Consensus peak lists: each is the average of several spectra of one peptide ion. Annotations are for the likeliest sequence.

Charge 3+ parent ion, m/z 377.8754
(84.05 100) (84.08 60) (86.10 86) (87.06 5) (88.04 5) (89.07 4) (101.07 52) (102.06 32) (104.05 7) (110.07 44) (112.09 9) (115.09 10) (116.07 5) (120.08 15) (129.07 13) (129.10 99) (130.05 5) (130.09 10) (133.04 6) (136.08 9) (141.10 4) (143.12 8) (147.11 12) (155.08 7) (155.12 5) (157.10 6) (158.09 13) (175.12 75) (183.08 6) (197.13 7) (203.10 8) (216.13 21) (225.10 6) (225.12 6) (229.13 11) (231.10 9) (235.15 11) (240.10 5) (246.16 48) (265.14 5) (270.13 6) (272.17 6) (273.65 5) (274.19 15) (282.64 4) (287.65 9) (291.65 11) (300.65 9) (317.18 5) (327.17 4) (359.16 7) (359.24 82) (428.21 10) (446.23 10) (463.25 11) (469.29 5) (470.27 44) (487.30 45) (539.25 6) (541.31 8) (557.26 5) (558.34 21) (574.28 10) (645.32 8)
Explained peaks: 175.12: y1; 246.16: y2; 359.24: y3; 487.30: y4; 558.34: y5; 216.13: b2; 317.18: b3; 446.23: b4; 574.28: b5; 287.65: b5 2+; 645.32: b6; 158.09: y1-NH3; 229.13: y2-NH3; 469.29: y4-H2O; 470.27: y4-NH3; 541.31: y5-NH3; 428.21: b4-H2O; 557.26: b5-NH3; 203.10: int TE-CO; 231.10: int TE; 359.16: int TEQ; 84.05: imm. E-H2O; 84.08: imm. K-NH3; 86.10: imm. L/I; 101.07: imm. Q; 102.06: imm. E; 112.09: imm. R-NH3
Assignment: SKTEQAQLAR
ID confidence: 0.99
PTMs: none
Chemical formula: C46H82N16O17
Theoretical neutral mass: 1130.6044 Da
Explained intensity: 66%
Cleavages seen: 8 of 9
Protein: Soluble lytic murein transglycosylase (slt, P0AGC3)
Residues: 439-448
Organism: Escherichia coli

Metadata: The sample originates from Escherichia coli. Fragmentation = HCD.